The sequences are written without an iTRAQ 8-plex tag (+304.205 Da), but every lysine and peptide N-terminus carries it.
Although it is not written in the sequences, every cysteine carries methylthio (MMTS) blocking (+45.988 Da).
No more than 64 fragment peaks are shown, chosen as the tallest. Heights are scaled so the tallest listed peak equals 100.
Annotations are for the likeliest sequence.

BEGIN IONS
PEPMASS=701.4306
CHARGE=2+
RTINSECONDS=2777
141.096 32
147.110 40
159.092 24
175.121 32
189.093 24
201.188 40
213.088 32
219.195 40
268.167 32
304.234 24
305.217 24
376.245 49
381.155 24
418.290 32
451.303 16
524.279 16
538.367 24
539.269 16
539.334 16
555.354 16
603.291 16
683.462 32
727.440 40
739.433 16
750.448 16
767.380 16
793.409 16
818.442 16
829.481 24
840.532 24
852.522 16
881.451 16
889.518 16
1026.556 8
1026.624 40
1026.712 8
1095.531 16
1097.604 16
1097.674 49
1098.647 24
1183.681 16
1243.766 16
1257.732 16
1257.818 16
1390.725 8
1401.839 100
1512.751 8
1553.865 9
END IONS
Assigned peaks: 175.12: y1 +R; 555.35: y5; 727.44: y7 +TA; 840.53: y8 +I; 1026.62: y9 +W; 376.25: b1 +A; 829.48: b5-18; 1401.84: parent; 268.17: internal APV; 159.09: imm W
Peptide call: AWITAPVALR
Conf.: 0.98
PTMs: only the fixed ones; Theoretical neutral mass: 1400.8447 Da; Precursor error: +1.4 ppm; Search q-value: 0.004; Protein match: Desmoglein-2 (DSG2, Q14126); Protein positions: 50-59; Neutral mass: 1400.847 Da; Residues whose order the peaks leave open: T4-A5, P6-L9

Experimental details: Sample: Homo sapiens. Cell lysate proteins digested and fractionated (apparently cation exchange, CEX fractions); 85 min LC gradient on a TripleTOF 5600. Experimental condition: strain: Calu-3; material: cells. The protease here was trypsin. The instrument in this experiment was TripleTOF 5600.